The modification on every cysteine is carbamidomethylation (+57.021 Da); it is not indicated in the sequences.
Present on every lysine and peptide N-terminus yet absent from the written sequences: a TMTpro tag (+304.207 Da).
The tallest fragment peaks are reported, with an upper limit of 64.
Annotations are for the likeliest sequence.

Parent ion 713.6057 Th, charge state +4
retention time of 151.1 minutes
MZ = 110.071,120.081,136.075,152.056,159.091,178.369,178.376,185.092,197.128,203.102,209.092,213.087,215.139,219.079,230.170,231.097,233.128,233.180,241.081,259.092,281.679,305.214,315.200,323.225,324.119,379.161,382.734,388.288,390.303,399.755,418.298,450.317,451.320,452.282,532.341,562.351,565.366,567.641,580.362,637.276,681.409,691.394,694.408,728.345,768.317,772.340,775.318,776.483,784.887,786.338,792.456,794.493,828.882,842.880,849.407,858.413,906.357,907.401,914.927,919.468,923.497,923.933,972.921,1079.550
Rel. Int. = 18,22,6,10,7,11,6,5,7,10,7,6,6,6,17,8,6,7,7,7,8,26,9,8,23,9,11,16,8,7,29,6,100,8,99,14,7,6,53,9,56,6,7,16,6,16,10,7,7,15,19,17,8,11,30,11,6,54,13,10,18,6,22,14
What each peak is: y1 = 451.320, y2 = 580.362, y3 = 681.409, y4 = 794.493, b1 = 418.298, b2 = 532.341, b4 = 792.456, b5 = 923.497, b10(2+) = 786.338, b11(2+) = 842.880, b12(2+) = 907.401, b13(2+) = 972.921, y2-H2O = 562.351, y2-H2O(2+) = 281.679, y4-H2O = 776.483, b7-H3PO4 = 1079.550, b12-H3PO4(2+) = 858.413, b13-H3PO4(2+) = 923.933, a1 = 390.303, int LT-H2O = 197.128, int TE-CO = 203.102, int TE-H2O = 213.087, int LT = 215.139, int MS = 219.079, int TE = 231.097, int PCHIE = 637.276, int PCHIEM = 768.317, imm. H = 110.071, imm. Y = 136.075, tag ion = 305.214
Sequence: INPYMSS[+79.9663]PCHIEMILTEK (likely); INPYMS[+79.9663]SPCHIEMILTEK (long shot)
Same sequence; the site is what is uncertain.
Measured neutral mass: 2850.394 Da

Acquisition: The sample was sourced from Mus musculus. Mouse pancreas tissue from a KRAS G12D PanIN model was analysed to study the role of BCKDK and BCKDH complex loss in pancreatic neoplasia. Phosphopeptides were enriched and quantified with TMT 16-plex labelling. Recorded for this sample: material: pancreas tissue; extract: phosphopeptide enrichment (Fe-NTA). The digesting enzyme was trypsin. Recorded with HCD fragmentation (instrument: Orbitrap Fusion Lumos).